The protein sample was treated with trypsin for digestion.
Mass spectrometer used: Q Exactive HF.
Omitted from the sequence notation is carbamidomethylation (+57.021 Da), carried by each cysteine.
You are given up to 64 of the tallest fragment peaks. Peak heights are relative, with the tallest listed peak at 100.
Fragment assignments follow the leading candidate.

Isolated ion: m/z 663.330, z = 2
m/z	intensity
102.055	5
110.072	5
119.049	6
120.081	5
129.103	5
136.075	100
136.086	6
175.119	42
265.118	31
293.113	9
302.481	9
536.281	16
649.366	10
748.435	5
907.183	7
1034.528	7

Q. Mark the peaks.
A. y1 (175.119); y4 (536.281); y5 (649.366); y6 (748.435); b2 (293.113); a2 (265.118); immonium E (102.055); immonium F (120.081); immonium Y (136.075)

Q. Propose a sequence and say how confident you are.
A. YENGNVIFVDR (high, 99%)

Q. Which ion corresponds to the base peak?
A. m/z 136.075 is assigned as immonium Y, that is, the immonium ion of tyrosine.

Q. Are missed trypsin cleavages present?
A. No missed cleavages.

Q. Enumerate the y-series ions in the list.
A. y1, y4, y5 and y6.

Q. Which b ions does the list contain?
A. b2.